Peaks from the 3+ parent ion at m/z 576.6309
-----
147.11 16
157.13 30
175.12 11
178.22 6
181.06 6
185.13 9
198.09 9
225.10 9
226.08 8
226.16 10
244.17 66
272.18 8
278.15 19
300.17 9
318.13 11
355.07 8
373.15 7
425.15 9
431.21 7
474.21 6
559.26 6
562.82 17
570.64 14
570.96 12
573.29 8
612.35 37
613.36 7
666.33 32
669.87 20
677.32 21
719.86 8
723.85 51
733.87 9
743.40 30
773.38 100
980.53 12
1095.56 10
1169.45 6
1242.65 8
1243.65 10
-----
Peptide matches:
1. QNFDVRPQSGANGLPK (prob. 90%)
Modifications: none
Formula: C74H118N24O24
Calculated mass: 1726.8751 Da
Precursor error: -2.4 ppm
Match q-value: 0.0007
Source protein: Sarcoplasmic/endoplasmic reticulum calcium ATPase regulator ARLN (ARLN, Q8WVX3)
Organism: Homo sapiens
Measured neutral mass: 1726.871 Da
Order not fixed by the main ion series: Q1-F3, R6-Q8, S9-L14
Peak annotations: y1 +K (147.11) | y2 +P (244.17) | y8 (743.40) | y11++ +RPQ (562.82) | y12++ +V (612.35) | y13++ +D (669.87) | y2-H2O (226.16) | b2-H2O (225.10) | b2-NH3 (226.08) | b3-NH3 (373.15) | b13-H2O++ (677.32) | b14-H2O++ (733.87) | p-H2O+++ (570.64) | p-NH3+++ (570.96)

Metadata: The sample comes from Homo sapiens. Digested with trypsin. Acquired on Orbitrap Fusion Lumos.